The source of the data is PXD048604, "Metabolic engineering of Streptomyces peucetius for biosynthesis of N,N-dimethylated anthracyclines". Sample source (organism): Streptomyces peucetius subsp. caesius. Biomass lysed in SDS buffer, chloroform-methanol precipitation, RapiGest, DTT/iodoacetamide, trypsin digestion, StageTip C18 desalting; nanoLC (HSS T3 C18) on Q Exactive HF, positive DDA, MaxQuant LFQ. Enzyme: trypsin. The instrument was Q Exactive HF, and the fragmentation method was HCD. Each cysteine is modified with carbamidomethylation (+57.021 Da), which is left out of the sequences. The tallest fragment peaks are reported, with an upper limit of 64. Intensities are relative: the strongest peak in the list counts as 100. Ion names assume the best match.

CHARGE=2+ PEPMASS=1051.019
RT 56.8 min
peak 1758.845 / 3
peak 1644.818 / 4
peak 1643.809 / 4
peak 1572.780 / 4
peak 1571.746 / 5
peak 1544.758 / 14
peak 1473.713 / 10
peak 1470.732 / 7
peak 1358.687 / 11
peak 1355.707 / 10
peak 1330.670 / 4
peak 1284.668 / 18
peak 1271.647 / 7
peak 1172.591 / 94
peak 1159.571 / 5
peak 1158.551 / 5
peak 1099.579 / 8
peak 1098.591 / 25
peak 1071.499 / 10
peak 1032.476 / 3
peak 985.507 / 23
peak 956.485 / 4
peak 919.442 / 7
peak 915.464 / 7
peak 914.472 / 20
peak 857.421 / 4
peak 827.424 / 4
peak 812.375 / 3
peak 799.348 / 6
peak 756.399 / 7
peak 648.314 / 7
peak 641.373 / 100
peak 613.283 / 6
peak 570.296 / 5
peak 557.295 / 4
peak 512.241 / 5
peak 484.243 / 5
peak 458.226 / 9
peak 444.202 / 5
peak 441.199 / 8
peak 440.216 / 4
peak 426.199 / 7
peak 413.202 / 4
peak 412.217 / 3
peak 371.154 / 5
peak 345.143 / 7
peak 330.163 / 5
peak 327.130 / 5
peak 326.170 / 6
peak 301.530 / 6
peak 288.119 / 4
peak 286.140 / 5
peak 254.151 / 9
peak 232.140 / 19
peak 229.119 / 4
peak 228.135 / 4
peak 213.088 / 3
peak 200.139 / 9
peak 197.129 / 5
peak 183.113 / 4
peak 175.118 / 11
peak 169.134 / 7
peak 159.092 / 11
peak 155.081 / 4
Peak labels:
ion	m/z
W immonium	159.092
y1+	175.118
b2-H2O+	213.088
int LD	229.119
int DAT	288.119
b3-H2O+	326.170
int DPN	327.130
int TLD	330.163
int ASAD	345.143
int SADP	371.154
b4-H2O+	441.199
b6-H2O+	613.283
y6+	641.373
y7+	756.399
b8-H2O+	799.348
y9+	914.472
y10+	985.507
y11+	1098.591
y12+	1284.668
y13+	1355.707
y14+	1470.732
Assignment: ETLDATDAWLASADPNAALR
Est. probability: 0.99
Modifications: none
Molecular formula: C90H141N25O33
Explained intensity: 45%
Bonds covered: 9 of 19
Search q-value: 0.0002
Protein match: Aminopeptidase N (pepN, A0ABY6I568)
Protein positions: 813-832